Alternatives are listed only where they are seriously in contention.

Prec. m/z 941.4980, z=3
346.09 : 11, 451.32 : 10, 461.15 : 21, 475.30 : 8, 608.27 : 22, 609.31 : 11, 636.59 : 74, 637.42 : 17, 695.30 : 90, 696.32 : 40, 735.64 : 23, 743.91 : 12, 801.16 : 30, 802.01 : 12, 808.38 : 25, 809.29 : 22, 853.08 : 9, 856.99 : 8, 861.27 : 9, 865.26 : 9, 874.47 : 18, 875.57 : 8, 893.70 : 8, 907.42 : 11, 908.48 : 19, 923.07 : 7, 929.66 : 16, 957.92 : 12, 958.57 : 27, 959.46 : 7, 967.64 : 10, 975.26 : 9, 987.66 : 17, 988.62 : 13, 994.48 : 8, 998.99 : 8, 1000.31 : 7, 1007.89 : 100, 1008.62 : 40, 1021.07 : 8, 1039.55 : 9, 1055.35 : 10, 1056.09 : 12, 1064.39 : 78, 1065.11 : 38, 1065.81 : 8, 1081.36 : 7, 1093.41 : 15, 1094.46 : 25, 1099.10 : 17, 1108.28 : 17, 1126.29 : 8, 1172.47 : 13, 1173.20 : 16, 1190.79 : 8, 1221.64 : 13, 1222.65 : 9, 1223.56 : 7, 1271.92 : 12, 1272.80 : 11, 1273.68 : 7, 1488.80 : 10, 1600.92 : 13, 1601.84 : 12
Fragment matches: 346.09: y3, 461.15: y4, 475.30: b2, 608.27: y5, 609.31: y5 M+1, 695.30: y6, 696.32: y6 M+1, 801.16: b12++, 808.38: y7, 874.47: b5, 875.57: b5 M+1, 907.42: y8, 958.57: b15++, 975.26: y18++, 987.66: b6, 988.62: b6 M+1, 998.99: b16-H2O++, 1007.89: b16++, 1064.39: b17++, 1081.36: y20++, 1093.41: y10, 1099.10: b18-H2O++, 1108.28: b18++, 1221.64: y11, 1222.65: y11 M+1, 1488.80: b11
Leading candidate: (tmtpro)-AVWNVLGN(deam)LSEIQGEVLSFDGNR [tentative]; or (tmtpro)-AVWN(deam)VLGNLSEIQGEVLSFDGNR [doubtful]; or (tmtpro)-AVWNVLGNLSEIQ(deam)GEVLSFDGNR [doubtful]; or (tmtpro)-AVWNVLGNLSEIQGEVLSFDGNR isolated at M+1 [doubtful]
From protein: BAG family molecular chaperone regulator 5 (BAG5, Q9UL15) | Protein positions: 368-390

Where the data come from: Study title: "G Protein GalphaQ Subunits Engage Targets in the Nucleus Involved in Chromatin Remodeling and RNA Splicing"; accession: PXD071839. Sample from Homo sapiens. Biotin labeling (500 µM, 1 h), streptavidin pulldown, on-bead trypsin digestion, TMT10plex labeling, high-pH reversed-phase fractionation into 8 fractions; nano-LC C18 on Orbitrap Fusion with multinotch SPS-MS3; Proteome Discoverer 2.4. Conditions of this sample: strain: HEK293A; material: cells; extract: streptavidin pulldown of biotinylated proteins; multiplexed conditions: Galphaq(Q209L)-TurboID, Galphaq(wild type)-TurboID, TurboID-CaaX control. Proteolysis: trypsin. Run on Orbitrap Fusion, fragmented with CID. MS2 resolution: low (0.5 m/z tolerance).